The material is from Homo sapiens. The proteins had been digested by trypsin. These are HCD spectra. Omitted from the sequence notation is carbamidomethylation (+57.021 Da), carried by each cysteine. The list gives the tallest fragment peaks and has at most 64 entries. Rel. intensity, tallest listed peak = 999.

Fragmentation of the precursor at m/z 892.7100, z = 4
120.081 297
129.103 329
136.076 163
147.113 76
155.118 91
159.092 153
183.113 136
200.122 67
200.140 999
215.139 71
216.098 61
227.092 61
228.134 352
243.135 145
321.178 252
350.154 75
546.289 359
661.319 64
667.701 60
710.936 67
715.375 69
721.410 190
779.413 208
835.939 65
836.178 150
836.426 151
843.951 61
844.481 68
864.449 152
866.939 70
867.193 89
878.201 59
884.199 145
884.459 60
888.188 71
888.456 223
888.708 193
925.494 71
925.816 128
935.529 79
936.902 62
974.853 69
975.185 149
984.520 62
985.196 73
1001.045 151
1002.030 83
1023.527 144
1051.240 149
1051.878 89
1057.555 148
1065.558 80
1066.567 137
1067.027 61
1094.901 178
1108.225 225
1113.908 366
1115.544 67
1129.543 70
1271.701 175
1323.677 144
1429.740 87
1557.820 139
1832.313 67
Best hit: NIGNTFFKSQNWEMAIKKYAEVLRYVDSSK as its M+1 isotope (confidence 80%)
Labelled peaks: y1 at 147.113 | y3 at 321.178 | y12 at 1429.740 | y12(2+) at 715.375 | y13 at 1557.820 | y13(2+) at 779.413 | y16(2+) at 935.529 | y17(2+) at 1001.045 | y17(3+) at 667.701 | y18(2+) at 1065.558 | y27(3+) at 1094.901 | y28(3+) at 1113.908 | b2 at 228.134 | y1-H2O at 129.103 | y7-H2O at 836.426 | a2 at 200.140 | precursor-NH3(4+) at 888.188 | internal-NT at 216.098 | imm(F) at 120.081 | imm(Y) at 136.076 | imm(W) at 159.092